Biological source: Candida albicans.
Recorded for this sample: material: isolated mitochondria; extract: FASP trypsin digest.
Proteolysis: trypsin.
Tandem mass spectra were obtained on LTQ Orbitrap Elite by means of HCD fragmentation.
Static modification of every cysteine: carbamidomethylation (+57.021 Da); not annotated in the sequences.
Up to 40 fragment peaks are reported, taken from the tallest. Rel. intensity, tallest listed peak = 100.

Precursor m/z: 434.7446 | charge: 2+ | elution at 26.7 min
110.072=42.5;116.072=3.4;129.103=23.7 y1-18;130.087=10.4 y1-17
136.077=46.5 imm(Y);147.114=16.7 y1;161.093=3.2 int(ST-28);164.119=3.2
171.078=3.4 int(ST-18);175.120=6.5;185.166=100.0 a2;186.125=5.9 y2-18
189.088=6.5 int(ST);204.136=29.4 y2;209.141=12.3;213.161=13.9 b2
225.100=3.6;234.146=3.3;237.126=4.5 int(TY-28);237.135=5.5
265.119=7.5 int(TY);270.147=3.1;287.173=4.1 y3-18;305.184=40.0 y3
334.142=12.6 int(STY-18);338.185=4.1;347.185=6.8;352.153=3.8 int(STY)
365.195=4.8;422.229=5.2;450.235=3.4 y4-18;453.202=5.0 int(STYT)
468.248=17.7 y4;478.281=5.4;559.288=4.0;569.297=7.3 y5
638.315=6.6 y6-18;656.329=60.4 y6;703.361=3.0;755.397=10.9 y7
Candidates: {"LVSTYTGK": "99%"}
Mods: none
Elemental formula: C39H65N9O13
Calculated monoisotopic mass: 867.4702 Da
Matched intensity: 79%
Neutral mass: 867.475 Da